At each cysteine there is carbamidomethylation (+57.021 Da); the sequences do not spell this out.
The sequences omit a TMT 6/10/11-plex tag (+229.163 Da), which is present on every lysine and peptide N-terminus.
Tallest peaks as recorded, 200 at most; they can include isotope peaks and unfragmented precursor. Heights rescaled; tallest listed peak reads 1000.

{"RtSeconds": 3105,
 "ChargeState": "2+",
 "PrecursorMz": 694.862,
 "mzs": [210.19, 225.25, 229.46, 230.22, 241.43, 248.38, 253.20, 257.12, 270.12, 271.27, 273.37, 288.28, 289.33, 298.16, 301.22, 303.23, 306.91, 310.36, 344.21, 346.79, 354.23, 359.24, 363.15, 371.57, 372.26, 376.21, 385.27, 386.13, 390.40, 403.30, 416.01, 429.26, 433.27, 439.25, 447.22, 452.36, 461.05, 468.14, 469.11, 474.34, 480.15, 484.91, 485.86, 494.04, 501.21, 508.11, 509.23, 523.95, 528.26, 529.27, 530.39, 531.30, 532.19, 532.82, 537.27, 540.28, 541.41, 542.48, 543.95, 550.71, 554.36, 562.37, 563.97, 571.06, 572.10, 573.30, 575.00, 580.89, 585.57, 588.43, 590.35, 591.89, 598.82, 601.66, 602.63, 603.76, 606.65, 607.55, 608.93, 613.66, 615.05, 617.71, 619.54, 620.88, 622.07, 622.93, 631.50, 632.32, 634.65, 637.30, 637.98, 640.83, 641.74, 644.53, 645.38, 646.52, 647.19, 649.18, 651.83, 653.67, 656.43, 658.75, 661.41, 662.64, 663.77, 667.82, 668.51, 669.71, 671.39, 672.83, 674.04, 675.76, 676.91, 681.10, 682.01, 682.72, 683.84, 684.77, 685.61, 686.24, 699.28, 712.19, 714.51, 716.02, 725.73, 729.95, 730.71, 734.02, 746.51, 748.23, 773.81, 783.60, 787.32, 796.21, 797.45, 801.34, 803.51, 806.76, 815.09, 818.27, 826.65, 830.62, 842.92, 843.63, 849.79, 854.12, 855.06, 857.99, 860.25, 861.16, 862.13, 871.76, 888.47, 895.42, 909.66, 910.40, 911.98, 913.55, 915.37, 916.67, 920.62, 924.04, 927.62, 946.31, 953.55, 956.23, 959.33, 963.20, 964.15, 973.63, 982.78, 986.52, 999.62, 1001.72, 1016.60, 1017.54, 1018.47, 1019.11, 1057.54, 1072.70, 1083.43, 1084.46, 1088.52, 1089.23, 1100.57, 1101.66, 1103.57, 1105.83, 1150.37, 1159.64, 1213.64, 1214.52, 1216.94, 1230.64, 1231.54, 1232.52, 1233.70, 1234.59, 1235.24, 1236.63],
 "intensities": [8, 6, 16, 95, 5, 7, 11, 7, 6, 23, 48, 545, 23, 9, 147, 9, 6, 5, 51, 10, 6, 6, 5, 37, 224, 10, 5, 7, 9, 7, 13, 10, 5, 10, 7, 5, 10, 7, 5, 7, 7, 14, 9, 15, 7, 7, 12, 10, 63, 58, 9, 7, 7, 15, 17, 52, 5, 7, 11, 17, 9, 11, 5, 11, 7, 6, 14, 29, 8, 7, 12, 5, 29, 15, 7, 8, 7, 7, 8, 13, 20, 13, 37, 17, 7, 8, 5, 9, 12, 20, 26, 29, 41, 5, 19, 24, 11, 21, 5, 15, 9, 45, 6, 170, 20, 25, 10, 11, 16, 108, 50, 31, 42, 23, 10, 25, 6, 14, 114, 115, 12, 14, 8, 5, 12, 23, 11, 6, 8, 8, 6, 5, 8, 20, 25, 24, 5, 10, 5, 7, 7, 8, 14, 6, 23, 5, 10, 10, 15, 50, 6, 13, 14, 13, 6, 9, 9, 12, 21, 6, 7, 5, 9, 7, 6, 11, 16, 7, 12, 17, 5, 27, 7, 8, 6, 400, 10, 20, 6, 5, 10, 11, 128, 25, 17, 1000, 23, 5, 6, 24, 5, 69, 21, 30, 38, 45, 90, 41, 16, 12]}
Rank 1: AAPATCNADLR
Conf.: firm
Could also be: -
Modifications: only the fixed ones
Share of listed intensity explained: 49%
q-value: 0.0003
Protein match: Serine/threonine-protein phosphatase (PAPYR_1997, A0ABQ8UQK4)
Residues: 369-379
Order not shown by the fragments: P3-A4, T5-C6
Peak identities: y2 +LR at 288.28; y9 at 1017.54; y10 +A at 1088.52; b1 +A at 301.22; b2 +A at 372.26; b4 +PA at 540.28; b6 +TC at 801.34; b7 +N at 915.37; b8 +A at 986.52; b9 +D at 1101.66; b10 +L at 1214.52; y2-NH3 at 271.27; a1 at 273.37; a2 at 344.21; p-H2O²⁺ at 685.61; b4+i at 541.41; y9+i at 1018.47

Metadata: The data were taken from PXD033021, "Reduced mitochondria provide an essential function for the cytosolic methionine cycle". Sample from Paratrimastix pyriformis. Sample details: material: cells; tmt channels: differential centrifugation subcellular fractions (LOPIT). Peptides were generated by digestion with trypsin. The mass spectrometer used was Orbitrap Fusion, with CID as the fragmentation method. The fragment scans are low resolution (about ±0.5 m/z).